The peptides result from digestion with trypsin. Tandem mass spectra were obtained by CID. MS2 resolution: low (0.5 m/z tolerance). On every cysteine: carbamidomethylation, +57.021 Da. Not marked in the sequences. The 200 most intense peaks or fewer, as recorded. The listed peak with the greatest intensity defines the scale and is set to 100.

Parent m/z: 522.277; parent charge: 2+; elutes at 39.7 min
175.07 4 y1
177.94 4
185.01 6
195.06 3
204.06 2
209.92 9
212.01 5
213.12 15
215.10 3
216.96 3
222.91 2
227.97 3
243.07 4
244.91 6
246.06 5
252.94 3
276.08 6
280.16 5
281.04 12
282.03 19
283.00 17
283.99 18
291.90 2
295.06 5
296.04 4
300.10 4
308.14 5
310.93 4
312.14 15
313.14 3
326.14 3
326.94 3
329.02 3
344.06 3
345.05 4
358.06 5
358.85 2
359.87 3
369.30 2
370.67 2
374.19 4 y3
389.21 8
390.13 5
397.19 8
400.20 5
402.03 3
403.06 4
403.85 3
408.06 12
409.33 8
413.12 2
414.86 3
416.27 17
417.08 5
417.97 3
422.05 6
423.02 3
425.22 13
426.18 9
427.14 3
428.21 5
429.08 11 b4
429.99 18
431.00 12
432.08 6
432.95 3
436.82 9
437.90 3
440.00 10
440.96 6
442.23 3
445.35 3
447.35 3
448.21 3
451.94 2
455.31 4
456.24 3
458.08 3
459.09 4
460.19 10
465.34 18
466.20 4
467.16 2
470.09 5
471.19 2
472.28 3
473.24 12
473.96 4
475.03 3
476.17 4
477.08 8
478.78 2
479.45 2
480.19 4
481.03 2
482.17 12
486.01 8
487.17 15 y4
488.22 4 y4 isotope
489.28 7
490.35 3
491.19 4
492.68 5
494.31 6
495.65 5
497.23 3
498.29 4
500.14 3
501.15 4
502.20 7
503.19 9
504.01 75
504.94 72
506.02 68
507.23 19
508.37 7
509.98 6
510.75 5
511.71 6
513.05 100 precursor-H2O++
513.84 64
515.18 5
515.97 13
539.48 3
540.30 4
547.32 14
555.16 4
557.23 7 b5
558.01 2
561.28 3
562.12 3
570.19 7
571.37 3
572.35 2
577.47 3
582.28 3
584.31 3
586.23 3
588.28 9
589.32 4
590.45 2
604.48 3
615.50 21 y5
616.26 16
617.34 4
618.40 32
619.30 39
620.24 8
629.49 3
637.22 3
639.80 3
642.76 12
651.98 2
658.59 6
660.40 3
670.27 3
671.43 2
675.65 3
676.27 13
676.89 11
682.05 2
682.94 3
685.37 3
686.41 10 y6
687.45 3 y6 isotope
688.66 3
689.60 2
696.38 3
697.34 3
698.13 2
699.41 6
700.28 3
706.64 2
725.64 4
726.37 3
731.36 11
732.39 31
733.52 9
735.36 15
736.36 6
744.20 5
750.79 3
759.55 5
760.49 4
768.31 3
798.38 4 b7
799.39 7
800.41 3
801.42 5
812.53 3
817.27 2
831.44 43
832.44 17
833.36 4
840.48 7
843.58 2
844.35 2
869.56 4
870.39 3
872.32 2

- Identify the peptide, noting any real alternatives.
  * DELAQLQAR [98%]

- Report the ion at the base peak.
  The m/z 513.05 peak is precursor-H2O++, meaning the whole peptide after loss of water.

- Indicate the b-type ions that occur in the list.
  b4, b5 and b7.

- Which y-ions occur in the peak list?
  y1, y3, y4, y5 and y6.